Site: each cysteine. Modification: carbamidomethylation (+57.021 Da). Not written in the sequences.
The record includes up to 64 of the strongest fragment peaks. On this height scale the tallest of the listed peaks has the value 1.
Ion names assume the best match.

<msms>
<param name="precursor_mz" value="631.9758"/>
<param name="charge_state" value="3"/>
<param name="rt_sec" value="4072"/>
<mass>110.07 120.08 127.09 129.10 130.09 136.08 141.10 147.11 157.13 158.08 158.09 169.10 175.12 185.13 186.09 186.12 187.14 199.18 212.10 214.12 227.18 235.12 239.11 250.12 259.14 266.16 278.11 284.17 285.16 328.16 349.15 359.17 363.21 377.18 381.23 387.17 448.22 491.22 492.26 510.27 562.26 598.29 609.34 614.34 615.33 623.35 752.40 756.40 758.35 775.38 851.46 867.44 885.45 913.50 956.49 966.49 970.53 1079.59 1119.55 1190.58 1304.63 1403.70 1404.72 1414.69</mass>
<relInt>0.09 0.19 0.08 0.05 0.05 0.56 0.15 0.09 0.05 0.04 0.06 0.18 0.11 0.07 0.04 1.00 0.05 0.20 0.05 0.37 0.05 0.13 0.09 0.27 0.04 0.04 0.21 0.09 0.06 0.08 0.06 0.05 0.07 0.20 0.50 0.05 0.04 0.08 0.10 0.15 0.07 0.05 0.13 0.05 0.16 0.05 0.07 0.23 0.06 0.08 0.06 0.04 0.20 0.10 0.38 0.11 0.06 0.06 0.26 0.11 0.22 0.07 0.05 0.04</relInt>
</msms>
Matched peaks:
m/z 147.11: y1 +K
m/z 284.17: y2 +H
m/z 381.23: y3 +P
m/z 510.27: y4 +E
m/z 609.34: y5 +V
m/z 756.40: y6 +F
m/z 885.45: y7 +E
m/z 956.49: y8 +A
m/z 1119.55: y9 +Y
m/z 1190.58: y10 +A
m/z 1304.63: y11 +N
m/z 1403.70: y12 +V
m/z 214.12: b2 +NV
m/z 328.16: b3 +N
m/z 491.22: b4 +Y
m/z 775.38: b7 +VNA
m/z 129.10: y1-H2O
m/z 130.09: y1-NH3
m/z 266.16: y2-H2O
m/z 363.21: y3-H2O
m/z 492.26: y4-H2O
m/z 867.44: y7-H2O
m/z 758.35: b7-NH3
m/z 186.12: a2
m/z 186.09: internal-NA
m/z 235.12: internal-PH
m/z 250.12: internal-NY-CO
m/z 278.11: internal-NY
m/z 285.16: internal-VNA
m/z 349.15: internal-NAY
m/z 377.18: internal-VNY
m/z 448.22: internal-YVNA
m/z 110.07: Imm-H
m/z 120.08: Imm-F
m/z 136.08: Imm-Y
Best match: NVNYVNAYAEFVEPHK
Reliability: very strong
Chemical formula: C87H124N22O26
Precursor error: -0.1 ppm
Intensity explained: 74%
Organism: Danio rerio
Precursor neutral mass: 1892.906 Da
Further peaks fit a co-eluting peptide: LALDVEIATYR [z=2] - y1 175.12, b2 185.13, y5 623.35, y6 752.40, y7 851.46, y8 966.49

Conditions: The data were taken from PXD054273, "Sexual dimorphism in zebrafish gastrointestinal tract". The sample material stems from Danio rerio. Recorded for this sample: material: gastrointestinal tract. Proteolysis: trypsin. Instrument = Q Exactive HF; fragmentation = HCD.